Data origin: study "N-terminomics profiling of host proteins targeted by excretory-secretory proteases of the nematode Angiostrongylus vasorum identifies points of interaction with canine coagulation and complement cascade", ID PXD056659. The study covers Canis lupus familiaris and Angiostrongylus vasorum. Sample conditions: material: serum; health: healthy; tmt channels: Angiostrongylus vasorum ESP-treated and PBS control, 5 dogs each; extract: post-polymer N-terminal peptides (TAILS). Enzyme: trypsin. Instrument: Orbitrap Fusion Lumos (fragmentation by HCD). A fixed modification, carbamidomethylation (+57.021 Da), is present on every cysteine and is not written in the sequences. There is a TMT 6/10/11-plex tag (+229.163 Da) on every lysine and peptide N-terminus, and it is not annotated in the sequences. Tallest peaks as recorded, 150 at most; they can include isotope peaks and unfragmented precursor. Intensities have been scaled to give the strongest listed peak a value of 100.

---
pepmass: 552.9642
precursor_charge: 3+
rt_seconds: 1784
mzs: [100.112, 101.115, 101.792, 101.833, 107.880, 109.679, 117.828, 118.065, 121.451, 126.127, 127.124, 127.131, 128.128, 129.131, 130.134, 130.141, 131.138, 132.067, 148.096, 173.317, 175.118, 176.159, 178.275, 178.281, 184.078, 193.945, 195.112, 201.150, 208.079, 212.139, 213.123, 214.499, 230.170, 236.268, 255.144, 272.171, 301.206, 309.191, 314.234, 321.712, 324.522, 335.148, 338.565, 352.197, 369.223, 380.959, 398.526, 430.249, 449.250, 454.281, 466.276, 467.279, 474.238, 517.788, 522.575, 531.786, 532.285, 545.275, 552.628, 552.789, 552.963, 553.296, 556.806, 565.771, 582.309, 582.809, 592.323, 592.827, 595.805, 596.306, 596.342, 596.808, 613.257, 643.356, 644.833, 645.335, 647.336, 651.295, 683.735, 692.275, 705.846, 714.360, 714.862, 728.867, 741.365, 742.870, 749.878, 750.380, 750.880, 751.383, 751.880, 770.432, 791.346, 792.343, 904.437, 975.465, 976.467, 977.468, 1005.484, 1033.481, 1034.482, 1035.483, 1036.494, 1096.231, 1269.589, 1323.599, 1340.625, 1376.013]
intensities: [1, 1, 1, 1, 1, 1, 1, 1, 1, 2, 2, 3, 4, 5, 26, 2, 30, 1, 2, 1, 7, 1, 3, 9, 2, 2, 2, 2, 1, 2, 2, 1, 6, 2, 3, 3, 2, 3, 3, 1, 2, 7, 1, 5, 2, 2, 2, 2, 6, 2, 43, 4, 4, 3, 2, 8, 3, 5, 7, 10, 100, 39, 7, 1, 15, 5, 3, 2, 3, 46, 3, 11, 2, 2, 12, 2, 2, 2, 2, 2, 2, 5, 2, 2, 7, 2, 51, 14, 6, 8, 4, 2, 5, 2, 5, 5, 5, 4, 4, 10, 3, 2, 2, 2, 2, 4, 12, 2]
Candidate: AEDCKEPPPR 99%
Modifications: only the fixed ones
Elemental formula: C65[13C]8H119N17[15N]2O22S
Calculated monoisotopic mass: 1655.8707 Da
Matched intensity: 57%
Cleavages seen: 8 of 9
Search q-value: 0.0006
Neutral mass: 1655.871 Da
Specificity: one end was not made by the enzyme
Order not fixed by the main ion series: C4-K5
Matched peaks: {"126.127": "reporter", "127.124": "reporter", "127.131": "reporter", "128.128": "reporter", "129.131": "reporter", "130.134": "reporter", "130.141": "reporter", "131.138": "reporter", "175.118": "y1", "230.170": "intact tag", "255.144": "y2-NH3", "272.171": "y2", "301.206": "b1", "352.197": "y3-NH3", "369.223": "y3", "430.249": "b2", "449.250": "y4-NH3", "466.276": "y4", "467.279": "y4 iso1", "531.786": "b5++", "532.285": "b5++ iso1", "545.275": "b3", "552.963": "p+++", "553.296": "p+++ iso1", "556.806": "y7++", "596.306": "b6++", "596.808": "b6++ iso1", "644.833": "b7++", "645.335": "b7++ iso1", "647.336": "CKE internal"}